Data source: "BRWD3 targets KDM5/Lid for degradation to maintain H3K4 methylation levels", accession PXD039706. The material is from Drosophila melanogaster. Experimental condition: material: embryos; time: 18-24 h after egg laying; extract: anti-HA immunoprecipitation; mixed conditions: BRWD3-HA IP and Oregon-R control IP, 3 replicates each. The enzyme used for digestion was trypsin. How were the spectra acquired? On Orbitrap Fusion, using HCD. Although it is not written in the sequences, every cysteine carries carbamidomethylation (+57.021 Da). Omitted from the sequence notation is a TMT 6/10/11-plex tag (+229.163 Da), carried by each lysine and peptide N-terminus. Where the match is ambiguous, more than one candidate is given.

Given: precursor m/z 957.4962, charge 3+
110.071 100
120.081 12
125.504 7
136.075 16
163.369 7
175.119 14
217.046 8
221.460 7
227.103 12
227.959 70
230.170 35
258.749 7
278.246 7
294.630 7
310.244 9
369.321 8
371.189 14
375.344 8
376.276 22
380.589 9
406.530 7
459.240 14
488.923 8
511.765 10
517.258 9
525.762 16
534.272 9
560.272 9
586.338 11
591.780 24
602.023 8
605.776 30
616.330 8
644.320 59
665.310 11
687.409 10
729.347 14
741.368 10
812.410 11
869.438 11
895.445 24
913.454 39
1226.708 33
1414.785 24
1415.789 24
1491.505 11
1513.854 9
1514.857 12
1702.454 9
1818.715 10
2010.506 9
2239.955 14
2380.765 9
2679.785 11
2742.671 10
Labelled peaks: 175.119 y1 +R, 687.409 y7, 1226.708 y12, 1414.785 y14 +TS, 1513.854 y15 +V, 459.240 b2 +ND, 644.320 b4 +AN, 741.368 b5 +P, 812.410 b6 +A, 913.454 b7 +T, 525.762 b8++ +H, 605.776 b9++ +C, 895.445 b7-H2O, 227.103 internal-PE, 110.071 immonium H, 120.081 immonium F, 230.170 tag ion, 1415.789 y14 isotope, 1514.857 y15 isotope
First choice: NDANPATHCFVTSPELVTALSIAGR
Posterior probability: 99%
PTMs: only the fixed ones
Formula: C121[13C]4H201N34[15N]O40S
Calculated mass: 2869.4595 Da
Precursor mass error: +2.5 ppm
Intensity explained: 53%
Cleavages seen: 12 of 24
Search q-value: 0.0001
From protein: Aconitate hydratase, mitochondrial (mAcon1, Q9VIE8)
Residues whose order the peaks leave open: N1-D2, A3-N4, T12-S13, P14-T18, A19-G24